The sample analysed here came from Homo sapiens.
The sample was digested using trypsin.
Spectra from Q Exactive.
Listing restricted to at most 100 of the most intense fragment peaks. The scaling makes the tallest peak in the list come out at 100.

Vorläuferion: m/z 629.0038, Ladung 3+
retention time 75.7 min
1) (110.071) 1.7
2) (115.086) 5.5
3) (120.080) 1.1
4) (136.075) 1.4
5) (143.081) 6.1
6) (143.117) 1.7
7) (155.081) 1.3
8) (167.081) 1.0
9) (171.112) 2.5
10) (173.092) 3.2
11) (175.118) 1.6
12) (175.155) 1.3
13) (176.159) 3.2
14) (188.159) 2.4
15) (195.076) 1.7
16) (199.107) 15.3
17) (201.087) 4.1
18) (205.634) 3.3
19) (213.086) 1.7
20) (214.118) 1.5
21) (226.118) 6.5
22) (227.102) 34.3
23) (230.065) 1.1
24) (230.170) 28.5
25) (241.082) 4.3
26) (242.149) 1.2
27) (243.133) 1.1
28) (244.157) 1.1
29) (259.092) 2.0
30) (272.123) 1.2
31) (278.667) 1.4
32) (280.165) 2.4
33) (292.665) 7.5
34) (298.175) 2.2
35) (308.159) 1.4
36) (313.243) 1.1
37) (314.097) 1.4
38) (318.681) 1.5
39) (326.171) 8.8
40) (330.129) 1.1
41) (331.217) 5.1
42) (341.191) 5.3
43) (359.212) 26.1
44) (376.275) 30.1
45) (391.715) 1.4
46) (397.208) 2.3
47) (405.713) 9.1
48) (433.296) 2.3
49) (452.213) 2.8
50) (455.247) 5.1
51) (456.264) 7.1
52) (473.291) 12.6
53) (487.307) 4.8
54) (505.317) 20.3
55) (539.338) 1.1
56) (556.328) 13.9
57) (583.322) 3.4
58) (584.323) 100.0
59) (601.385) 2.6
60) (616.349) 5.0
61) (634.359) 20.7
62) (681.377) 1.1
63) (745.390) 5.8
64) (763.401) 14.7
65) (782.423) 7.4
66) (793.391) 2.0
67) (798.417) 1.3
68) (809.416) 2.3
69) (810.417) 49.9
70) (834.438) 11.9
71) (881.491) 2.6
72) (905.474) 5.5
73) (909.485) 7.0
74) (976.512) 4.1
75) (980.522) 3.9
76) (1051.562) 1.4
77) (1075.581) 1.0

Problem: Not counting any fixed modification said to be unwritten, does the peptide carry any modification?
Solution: Yes, it carries a TMT 6/10/11-plex tag on the N-terminus and a TMT 6/10/11-plex tag on K13.

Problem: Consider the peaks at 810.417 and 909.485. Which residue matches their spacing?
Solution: The gap equals 99.068 and corresponds to valine (V), which has a residue mass of 99.068.

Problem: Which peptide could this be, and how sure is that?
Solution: (+229.16)-EPQPEVAAAEEEK(+229.16)
Conf.: 0.99
Runners-up: -

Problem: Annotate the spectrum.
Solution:
  584.323 b3
  810.417 b5
  227.102 internal PE
  376.275 y1
  230.170 intact tag
  359.212 b1
  634.359 y3
  505.317 y2
  199.107 internal PE-CO
  763.401 y4
  556.328 a3
  834.438 y5
  326.171 internal PEV
  782.423 a5
  456.264 b2
  909.485 b6
  226.118 internal PQ
  143.081 internal AA
  745.390 y4-H2O
  905.474 y6
  115.086 internal AA-CO
  331.217 a1
  616.349 y3-H2O
  487.307 y2-H2O
  241.082 internal EE-H2O
  976.512 y7
  201.087 internal AE
  980.522 b7
  173.092 internal AE-CO
  452.213 internal PQPE
  881.491 a6
  171.112 internal VA
  397.208 internal PEVA
  793.391 b5-NH3
  259.092 internal EE
  143.117 internal VA-CO
  214.118 internal AAA
  308.159 internal PEV-H2O
  1051.562 b8
  272.123 internal AAE
  242.149 internal VAA
  244.157 y2-H2O^2
  681.377 b4
  330.129 internal AEE
  1075.581 y8